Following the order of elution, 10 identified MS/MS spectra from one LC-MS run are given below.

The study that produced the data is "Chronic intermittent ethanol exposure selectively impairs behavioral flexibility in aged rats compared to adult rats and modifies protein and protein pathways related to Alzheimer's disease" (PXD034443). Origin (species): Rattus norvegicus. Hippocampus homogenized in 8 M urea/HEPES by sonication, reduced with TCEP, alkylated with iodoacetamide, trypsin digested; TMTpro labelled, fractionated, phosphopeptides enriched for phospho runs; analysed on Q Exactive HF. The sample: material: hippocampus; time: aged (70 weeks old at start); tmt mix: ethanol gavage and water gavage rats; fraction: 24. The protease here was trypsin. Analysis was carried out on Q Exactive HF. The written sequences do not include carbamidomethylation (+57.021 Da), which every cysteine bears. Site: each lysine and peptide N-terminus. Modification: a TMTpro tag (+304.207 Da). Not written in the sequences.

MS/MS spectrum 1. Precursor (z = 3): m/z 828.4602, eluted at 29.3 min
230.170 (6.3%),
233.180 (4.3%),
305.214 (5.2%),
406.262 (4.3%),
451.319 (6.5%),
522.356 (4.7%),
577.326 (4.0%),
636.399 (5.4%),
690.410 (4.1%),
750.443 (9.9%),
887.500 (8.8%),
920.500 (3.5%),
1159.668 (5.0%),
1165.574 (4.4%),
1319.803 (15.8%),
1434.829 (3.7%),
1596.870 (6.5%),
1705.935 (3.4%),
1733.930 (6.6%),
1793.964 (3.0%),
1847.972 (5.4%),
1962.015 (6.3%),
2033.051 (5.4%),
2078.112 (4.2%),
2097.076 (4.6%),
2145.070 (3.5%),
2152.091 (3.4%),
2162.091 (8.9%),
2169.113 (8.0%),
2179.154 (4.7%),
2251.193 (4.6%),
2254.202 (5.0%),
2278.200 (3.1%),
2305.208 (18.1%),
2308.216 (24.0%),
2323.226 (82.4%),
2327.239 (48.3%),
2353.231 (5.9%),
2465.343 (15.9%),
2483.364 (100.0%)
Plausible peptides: {"TGNLTEEDKHNNAK": 0.99}
Mods: only the fixed ones | Precursor mass error: -0.4 ppm | Backbone bonds with an ion: 11 of 13 | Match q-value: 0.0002 | Protein: Plastin-3 (Pls3, Q63598)
Marked peaks:
  451.319 y(1)
  522.356 y(2)
  636.399 y(3)
  750.443 y(4)
  887.500 y(5)
  1319.803 y(6)
  1434.829 y(7)
  1793.964 y(10)
  2078.112 y(13)
  406.262 b(1)
  577.326 b(3)
  690.410 b(4)
  920.500 b(6)
  1596.870 b(9)
  1733.930 b(10)
  1847.972 b(11)
  1962.015 b(12)
  2033.051 b(13)
  1705.935 a(10)
  2483.364 precursor
  305.214 cleaved tag

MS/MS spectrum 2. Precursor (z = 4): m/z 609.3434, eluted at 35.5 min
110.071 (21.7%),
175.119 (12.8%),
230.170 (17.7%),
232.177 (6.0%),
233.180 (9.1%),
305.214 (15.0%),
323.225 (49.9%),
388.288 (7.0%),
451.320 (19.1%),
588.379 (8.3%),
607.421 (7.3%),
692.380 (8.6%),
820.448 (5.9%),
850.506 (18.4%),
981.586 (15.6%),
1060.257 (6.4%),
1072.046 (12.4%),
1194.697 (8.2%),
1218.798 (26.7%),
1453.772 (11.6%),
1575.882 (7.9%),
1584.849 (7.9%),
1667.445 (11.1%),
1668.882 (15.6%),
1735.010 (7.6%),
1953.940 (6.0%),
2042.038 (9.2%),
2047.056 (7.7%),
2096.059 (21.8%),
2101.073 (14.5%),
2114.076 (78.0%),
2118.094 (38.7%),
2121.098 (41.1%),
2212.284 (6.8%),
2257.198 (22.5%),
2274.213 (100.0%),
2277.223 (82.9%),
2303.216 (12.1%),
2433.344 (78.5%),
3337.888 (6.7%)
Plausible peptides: {"KEDVNFQDNEKR": 0.90}
Mods: only the fixed ones | Precursor mass error: +0.5 ppm | Backbone bonds with an ion: 5 of 11 | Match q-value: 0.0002 | Protein: Ankyrin repeat domain 28 (Ankrd28, A0A8I6APS9)
Marked peaks:
  175.119 y(1)
  607.421 y(2)
  850.506 y(4)
  1453.772 y(9)
  981.586 b(3)
  1194.697 b(5)
  1584.849 b(8)
  305.214 cleaved tag

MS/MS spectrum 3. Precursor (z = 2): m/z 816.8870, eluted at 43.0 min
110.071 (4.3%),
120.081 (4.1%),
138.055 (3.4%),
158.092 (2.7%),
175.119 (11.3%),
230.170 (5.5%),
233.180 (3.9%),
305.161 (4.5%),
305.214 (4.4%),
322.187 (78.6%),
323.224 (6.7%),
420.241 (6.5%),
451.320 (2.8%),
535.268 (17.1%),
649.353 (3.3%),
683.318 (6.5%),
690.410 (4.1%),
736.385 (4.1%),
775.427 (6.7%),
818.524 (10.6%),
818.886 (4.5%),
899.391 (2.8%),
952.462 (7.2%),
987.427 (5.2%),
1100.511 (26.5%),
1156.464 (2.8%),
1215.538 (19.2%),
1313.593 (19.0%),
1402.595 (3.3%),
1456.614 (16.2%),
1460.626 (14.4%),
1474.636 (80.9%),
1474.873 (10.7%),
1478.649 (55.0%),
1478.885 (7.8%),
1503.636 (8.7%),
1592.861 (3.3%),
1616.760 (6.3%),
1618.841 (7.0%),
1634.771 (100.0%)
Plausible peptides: {"DDISSETSGDFR": 0.90}
Mods: only the fixed ones | Precursor mass error: -0.3 ppm | Backbone bonds with an ion: 4 of 11 | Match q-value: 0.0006 | Protein: Annexin A3 (Anxa3, P14669)
Marked peaks:
  175.119 y(1)
  322.187 y(2)
  420.241 b(1)
  535.268 b(2)
  158.092 y(1)-NH3
  305.161 y(2)-NH3
  120.081 immonium F
  305.214 cleaved tag

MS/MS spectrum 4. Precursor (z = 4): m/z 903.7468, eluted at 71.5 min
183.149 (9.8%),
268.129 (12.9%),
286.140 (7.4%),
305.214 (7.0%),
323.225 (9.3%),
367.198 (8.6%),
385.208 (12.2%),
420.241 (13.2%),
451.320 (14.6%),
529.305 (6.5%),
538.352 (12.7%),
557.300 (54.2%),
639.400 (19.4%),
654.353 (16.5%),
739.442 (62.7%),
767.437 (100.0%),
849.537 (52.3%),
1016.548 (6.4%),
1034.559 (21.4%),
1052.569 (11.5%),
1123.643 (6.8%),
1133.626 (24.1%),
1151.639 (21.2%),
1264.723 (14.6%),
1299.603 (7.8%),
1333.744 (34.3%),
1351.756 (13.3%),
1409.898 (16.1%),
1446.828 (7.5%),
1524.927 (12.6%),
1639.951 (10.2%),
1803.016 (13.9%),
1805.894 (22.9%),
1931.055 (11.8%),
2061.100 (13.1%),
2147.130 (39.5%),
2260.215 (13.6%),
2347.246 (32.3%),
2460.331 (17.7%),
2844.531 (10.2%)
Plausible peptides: {"DHPIPSTVISISEEYDDKQPLTSK": 0.99}
Mods: only the fixed ones | Precursor mass error: +0.8 ppm | Backbone bonds with an ion: 17 of 23 | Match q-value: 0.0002
Marked peaks:
  451.320 y(1)
  538.352 y(2)
  639.400 y(3)
  849.537 y(5)
  1409.898 y(7)
  1524.927 y(8)
  1639.951 y(9)
  1803.016 y(10)
  2061.100 y(12)
  420.241 b(1)
  557.300 b(2)
  654.353 b(3)
  767.437 b(4)
  1052.569 b(7)
  1151.639 b(8)
  1264.723 b(9)
  1351.756 b(10)
  1034.559 b(7)-H2O
  1133.626 b(8)-H2O
  1333.744 b(10)-H2O
  1446.828 b(11)-H2O
  529.305 a(2)
  739.442 a(4)
  1123.643 a(8)
  268.129 int. PST-H2O
  286.140 int. PST
  385.208 int. PSTV
  305.214 cleaved tag

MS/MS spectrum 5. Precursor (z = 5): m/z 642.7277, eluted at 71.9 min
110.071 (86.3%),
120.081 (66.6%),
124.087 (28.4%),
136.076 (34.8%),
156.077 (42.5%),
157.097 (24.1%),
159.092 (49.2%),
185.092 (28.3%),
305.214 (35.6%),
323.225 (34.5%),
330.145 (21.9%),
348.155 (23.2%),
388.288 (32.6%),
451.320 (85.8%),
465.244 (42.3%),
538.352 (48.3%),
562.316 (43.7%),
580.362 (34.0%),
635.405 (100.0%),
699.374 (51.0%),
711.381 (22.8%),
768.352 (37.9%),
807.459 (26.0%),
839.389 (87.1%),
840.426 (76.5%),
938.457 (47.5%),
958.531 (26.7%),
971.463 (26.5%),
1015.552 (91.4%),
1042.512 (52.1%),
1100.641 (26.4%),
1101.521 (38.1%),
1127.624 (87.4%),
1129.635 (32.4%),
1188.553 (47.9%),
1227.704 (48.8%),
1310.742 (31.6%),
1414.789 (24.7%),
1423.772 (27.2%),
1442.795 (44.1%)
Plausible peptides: {"CVFEMPNENDKLNDMEPSK": 0.90}
Mods: only the fixed ones | Precursor mass error: -0.1 ppm | Backbone bonds with an ion: 7 of 18 | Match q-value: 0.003 | Protein: Vesicle-associated membrane protein-associated protein A (Vapa, Q9Z270)
Marked peaks:
  451.320 y(1)
  538.352 y(2)
  635.405 y(3)
  465.244 b(1)
  711.381 b(3)
  840.426 b(4)
  971.463 b(5)
  120.081 immonium F
  305.214 cleaved tag

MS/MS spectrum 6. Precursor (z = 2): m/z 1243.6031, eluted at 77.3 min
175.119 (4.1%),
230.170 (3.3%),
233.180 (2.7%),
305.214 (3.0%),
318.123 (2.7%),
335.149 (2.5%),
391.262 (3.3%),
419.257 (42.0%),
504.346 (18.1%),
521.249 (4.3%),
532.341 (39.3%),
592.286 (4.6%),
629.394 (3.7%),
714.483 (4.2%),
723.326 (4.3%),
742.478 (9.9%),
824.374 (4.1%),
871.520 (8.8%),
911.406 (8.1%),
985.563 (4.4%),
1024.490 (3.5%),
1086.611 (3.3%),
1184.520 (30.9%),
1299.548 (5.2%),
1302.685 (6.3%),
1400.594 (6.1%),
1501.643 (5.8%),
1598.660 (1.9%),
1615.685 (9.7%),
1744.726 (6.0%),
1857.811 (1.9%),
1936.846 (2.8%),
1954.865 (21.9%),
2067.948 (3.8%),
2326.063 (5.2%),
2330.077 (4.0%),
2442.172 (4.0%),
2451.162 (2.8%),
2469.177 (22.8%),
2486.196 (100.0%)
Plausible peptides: {"NLPIENTTDCLSTMASVCR": 0.99}
Mods: only the fixed ones | Precursor mass error: -0.8 ppm | Backbone bonds with an ion: 17 of 18 | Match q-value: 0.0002 | Protein: Fam49b protein (Cyrib, B2GUZ9)
Marked peaks:
  175.119 y(1)
  335.149 y(2)
  521.249 y(4)
  592.286 y(5)
  723.326 y(6)
  824.374 y(7)
  911.406 y(8)
  1024.490 y(9)
  1184.520 y(10)
  1299.548 y(11)
  1400.594 y(12)
  1501.643 y(13)
  1615.685 y(14)
  1744.726 y(15)
  1857.811 y(16)
  1954.865 y(17)
  2067.948 y(18)
  419.257 b(1)
  532.341 b(2)
  629.394 b(3)
  742.478 b(4)
  871.520 b(5)
  985.563 b(6)
  1086.611 b(7)
  1302.685 b(9)
  318.123 y(2)-NH3
  1598.660 y(14)-NH3
  1936.846 y(17)-H2O
  391.262 a(1)
  504.346 a(2)
  714.483 a(4)
  2486.196 precursor
  305.214 cleaved tag

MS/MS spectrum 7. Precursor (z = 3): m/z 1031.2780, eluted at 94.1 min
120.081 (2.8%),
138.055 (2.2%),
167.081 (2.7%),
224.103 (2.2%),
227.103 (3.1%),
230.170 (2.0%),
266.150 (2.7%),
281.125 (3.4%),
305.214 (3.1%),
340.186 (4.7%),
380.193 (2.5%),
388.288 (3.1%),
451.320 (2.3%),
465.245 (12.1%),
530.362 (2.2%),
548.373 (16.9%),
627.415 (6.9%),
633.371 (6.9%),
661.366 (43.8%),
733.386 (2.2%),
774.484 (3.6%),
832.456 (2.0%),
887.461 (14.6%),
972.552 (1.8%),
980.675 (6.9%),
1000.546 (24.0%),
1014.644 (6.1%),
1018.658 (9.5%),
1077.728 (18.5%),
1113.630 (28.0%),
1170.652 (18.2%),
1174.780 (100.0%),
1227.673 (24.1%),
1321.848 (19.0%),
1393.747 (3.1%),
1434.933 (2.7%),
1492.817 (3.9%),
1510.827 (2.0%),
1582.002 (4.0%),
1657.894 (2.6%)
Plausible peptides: {"CPVPELLGGPSVFIFPPKPK": 0.99}
Mods: only the fixed ones | Precursor mass error: -0.1 ppm | Backbone bonds with an ion: 15 of 19 | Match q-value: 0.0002
Marked peaks:
  451.320 y(1)
  548.373 y(2)
  980.675 y(3)
  1077.728 y(4)
  1174.780 y(5)
  1321.848 y(6)
  1434.933 y(7)
  1582.002 y(8)
  465.245 b(1)
  661.366 b(3)
  887.461 b(5)
  1000.546 b(6)
  1113.630 b(7)
  1170.652 b(8)
  1227.673 b(9)
  1510.827 b(12)
  1657.894 b(13)
  530.362 y(2)-H2O
  1393.747 b(11)-H2O
  1492.817 b(12)-H2O
  633.371 a(3)
  972.552 a(6)
  227.103 int. PE
  340.186 int. PEL
  627.415 int. PPK
  774.484 int. FPPK
  120.081 immonium F
  305.214 cleaved tag

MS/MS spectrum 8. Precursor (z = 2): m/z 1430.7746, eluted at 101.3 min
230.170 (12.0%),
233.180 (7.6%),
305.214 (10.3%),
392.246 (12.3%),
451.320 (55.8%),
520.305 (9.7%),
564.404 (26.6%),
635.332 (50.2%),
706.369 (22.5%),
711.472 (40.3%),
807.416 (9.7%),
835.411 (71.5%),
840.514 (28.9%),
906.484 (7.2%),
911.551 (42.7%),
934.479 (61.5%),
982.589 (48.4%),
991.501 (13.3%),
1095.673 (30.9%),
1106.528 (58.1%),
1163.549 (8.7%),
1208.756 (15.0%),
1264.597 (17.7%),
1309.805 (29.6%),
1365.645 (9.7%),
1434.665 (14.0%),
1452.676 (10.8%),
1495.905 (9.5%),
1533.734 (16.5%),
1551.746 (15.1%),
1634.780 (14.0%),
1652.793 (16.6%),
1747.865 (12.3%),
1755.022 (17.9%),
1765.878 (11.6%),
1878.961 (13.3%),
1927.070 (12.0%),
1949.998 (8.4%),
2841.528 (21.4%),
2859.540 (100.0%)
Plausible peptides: {"SQDAEVGDGTTSVTLLAAEFLK": 0.99}
Mods: only the fixed ones | Precursor mass error: -0.6 ppm | Backbone bonds with an ion: 21 of 21 | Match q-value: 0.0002
Marked peaks:
  451.320 y(1)
  564.404 y(2)
  711.472 y(3)
  840.514 y(4)
  911.551 y(5)
  982.589 y(6)
  1095.673 y(7)
  1208.756 y(8)
  1309.805 y(9)
  1495.905 y(11)
  1755.022 y(14)
  1927.070 y(16)
  392.246 b(1)
  520.305 b(2)
  635.332 b(3)
  706.369 b(4)
  835.411 b(5)
  934.479 b(6)
  991.501 b(7)
  1106.528 b(8)
  1163.549 b(9)
  1264.597 b(10)
  1365.645 b(11)
  1452.676 b(12)
  1551.746 b(13)
  1652.793 b(14)
  1765.878 b(15)
  1878.961 b(16)
  1949.998 b(17)
  1434.665 b(12)-H2O
  1533.734 b(13)-H2O
  1634.780 b(14)-H2O
  1747.865 b(15)-H2O
  807.416 a(5)
  906.484 a(6)
  305.214 cleaved tag

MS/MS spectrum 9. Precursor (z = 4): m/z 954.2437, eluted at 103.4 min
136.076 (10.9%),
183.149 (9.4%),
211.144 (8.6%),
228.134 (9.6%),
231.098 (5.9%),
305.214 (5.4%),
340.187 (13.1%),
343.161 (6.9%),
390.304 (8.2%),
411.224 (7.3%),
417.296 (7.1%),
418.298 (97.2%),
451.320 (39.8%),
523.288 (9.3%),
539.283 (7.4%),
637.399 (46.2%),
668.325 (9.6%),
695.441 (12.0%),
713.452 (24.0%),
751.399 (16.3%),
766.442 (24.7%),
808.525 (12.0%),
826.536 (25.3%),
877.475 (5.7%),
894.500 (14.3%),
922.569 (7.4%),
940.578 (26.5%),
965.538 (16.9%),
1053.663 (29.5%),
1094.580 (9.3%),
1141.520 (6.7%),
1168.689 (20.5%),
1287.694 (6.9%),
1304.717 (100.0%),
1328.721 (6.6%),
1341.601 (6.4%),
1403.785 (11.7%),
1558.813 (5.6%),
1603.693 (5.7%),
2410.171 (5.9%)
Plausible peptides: {"LPPTLNLDCTEAEFDLNYVPLEAQEWK": 0.99}
Mods: only the fixed ones | Precursor mass error: -0.3 ppm | Backbone bonds with an ion: 16 of 26 | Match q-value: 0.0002 | Protein: 3-oxoacyl-[acyl-carrier-protein] synthase, mitochondrial (Oxsm, G3V6R7)
Marked peaks:
  451.320 y(1)
  637.399 y(2)
  766.442 y(3)
  894.500 y(4)
  965.538 y(5)
  1094.580 y(6)
  1304.717 y(8)
  1403.785 y(9)
  418.298 b(1)
  713.452 b(4)
  826.536 b(5)
  940.578 b(6)
  1053.663 b(7)
  1168.689 b(8)
  1328.721 b(9)
  1558.813 b(11)
  877.475 y(4)-NH3
  539.283 y(6)-NH3++
  1287.694 y(8)-NH3
  695.441 b(4)-H2O
  808.525 b(5)-H2O
  922.569 b(6)-H2O
  390.304 a(1)
  183.149 int. PL-CO
  211.144 int. PL
  228.134 int. LN
  231.098 int. TE
  340.187 int. PLE
  343.161 int. NLD
  411.224 int. PLEA
  523.288 int. PPTLN
  668.325 int. PLEAQE
  136.076 immonium Y
  305.214 cleaved tag

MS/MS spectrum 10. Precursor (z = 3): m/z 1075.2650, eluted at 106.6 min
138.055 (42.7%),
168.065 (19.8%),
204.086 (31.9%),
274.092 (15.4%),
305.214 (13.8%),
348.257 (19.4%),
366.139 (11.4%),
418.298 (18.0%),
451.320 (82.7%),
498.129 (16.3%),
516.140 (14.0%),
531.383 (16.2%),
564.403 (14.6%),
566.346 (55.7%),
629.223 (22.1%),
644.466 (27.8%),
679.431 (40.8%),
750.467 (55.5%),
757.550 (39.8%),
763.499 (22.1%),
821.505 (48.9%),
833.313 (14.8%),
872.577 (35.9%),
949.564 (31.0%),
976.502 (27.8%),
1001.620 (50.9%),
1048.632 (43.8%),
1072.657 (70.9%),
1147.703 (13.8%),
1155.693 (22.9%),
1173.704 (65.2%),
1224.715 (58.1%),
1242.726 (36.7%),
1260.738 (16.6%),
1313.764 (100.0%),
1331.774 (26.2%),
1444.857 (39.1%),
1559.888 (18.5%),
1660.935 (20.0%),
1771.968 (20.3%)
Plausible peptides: {"ILLLDEATSALDTESEAVVQAALDK": 0.99}
Mods: only the fixed ones | Precursor mass error: -0.0 ppm | Backbone bonds with an ion: 21 of 24 | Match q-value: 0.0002
Marked peaks:
  451.320 y(1)
  566.346 y(2)
  679.431 y(3)
  750.467 y(4)
  821.505 y(5)
  949.564 y(6)
  1048.632 y(7)
  1147.703 y(8)
  418.298 b(1)
  531.383 b(2)
  644.466 b(3)
  757.550 b(4)
  872.577 b(5)
  1001.620 b(6)
  1072.657 b(7)
  1173.704 b(8)
  1260.738 b(9)
  1331.774 b(10)
  1444.857 b(11)
  1559.888 b(12)
  1660.935 b(13)
  1155.693 b(8)-H2O
  1242.726 b(9)-H2O
  1313.764 b(10)-H2O
  1771.968 b(14)-H2O
  305.214 cleaved tag